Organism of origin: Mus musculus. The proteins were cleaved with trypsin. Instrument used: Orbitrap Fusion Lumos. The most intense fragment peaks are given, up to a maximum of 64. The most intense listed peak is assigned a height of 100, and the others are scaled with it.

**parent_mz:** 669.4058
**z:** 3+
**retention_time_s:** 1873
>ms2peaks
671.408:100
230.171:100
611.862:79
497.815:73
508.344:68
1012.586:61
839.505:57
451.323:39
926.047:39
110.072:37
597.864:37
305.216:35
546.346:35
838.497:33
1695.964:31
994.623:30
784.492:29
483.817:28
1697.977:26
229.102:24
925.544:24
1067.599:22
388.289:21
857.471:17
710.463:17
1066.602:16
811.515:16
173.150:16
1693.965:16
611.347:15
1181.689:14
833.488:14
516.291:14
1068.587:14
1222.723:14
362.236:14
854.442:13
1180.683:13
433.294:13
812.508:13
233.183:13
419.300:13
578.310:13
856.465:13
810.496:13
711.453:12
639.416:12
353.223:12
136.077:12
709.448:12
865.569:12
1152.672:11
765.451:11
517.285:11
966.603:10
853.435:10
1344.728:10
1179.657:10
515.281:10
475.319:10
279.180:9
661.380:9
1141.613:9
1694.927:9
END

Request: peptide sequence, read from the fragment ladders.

The uncharged mass of the precursor at m/z 669.4058 (3+) is 2005.196 Da.

y series read C-terminus first; origin at water plus a proton (19.018):
y1 451.323: +432.305 = K(+304.21)
y2 508.344: +57.021 = G
y3 671.408: +163.064 = Y
y4 784.492: +113.084 = L/I
y6 1012.586: +228.094 = possibly D + L/I, or E + V, or M + P, or N + N
What is left from the last y ion to MH+: 993.62 = an unread stretch

For the b series, read from the N-terminus and start from a proton (1.007):
b1 362.236: +361.229 = G with the terminal +304.21
b3 865.569: +503.333 = possibly A + K(+304.21)
b4 994.623: +129.054 = E
b6 1222.723: +228.100 = possibly D + L/I, or E + V, or M + P, or N + N

Together the steps give [TMTpro]-G[503.333 Da]E[228.100 Da]LYGK[TMTpro], with each open stretch written as its mass. I and L are not distinguished.

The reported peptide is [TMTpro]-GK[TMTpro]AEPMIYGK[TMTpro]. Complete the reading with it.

The gap of 503.333 is K[TMTpro]A, calculated 503.339.
The gap of 228.100 is PM, calculated 228.093.
Calculated mass 2005.185 Da; observed 2005.196 Da.

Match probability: 0.99
Matched peaks:
136.077	imm. Y
305.216	tag ion
362.236	b1
433.294	b3(2+)
451.323	y1
497.815	b4(2+)
508.344	y2
546.346	b5(2+)
611.862	b6(2+)
671.408	y3
784.492	y4
865.569	b3
994.623	b4
1012.586	y6
1222.723	b6